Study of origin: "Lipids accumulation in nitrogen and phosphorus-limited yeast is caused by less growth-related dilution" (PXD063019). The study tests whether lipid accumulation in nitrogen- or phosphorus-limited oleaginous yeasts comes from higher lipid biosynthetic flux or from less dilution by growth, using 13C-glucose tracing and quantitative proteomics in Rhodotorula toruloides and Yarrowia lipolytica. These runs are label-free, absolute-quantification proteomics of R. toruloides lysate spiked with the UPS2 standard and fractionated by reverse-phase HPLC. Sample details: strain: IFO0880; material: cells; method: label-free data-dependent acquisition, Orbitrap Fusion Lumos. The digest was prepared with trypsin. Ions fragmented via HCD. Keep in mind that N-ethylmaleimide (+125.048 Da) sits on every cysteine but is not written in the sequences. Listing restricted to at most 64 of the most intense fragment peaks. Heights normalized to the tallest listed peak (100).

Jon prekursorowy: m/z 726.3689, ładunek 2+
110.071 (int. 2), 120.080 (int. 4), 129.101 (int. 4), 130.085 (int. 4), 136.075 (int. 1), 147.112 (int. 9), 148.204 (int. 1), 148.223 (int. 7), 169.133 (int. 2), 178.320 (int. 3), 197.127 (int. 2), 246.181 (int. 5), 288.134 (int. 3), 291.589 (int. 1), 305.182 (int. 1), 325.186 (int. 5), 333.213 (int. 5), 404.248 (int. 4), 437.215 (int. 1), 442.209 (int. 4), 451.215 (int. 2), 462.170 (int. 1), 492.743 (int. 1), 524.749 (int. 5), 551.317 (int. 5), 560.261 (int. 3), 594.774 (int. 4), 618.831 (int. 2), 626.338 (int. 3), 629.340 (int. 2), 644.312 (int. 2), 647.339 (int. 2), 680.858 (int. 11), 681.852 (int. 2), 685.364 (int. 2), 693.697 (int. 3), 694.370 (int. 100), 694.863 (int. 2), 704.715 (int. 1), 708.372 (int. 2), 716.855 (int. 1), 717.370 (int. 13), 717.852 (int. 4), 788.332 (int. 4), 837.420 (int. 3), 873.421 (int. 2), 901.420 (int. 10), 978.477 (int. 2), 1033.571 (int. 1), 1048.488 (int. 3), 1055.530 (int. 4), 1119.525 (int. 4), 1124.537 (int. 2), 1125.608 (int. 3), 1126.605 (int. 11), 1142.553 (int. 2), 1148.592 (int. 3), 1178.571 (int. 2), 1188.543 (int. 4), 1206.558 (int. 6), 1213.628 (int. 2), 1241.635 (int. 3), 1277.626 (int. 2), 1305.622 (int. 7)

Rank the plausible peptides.
- M[+15.9949]RDNGPTIFASVK, almost certain

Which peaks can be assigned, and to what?
694.370 prec-CH4SO++, 717.370 prec-H2O++, 901.420 b8, 147.112 y1, 1305.622 b12, 1206.558 b11, 333.213 y3, 551.317 y5, 524.749 b9++, 246.181 y2, 788.332 b7, 594.774 b11-H2O++, 129.101 y1-H2O, 404.248 y4, 717.852 prec-NH3++, 120.080 immonium F, 130.085 y1-NH3, 1119.525 b10, 1055.530 b10-CH4SO, 1188.543 b11-H2O, 442.209 b8-H2O++, 1048.488 b9, 1148.592 y11, 560.261 b10++, 837.420 b8-CH4SO, 1142.553 b11-CH4SO, 644.312 b12-H2O++, 451.215 b8++, 1277.626 a12, 873.421 a8, 1033.571 y10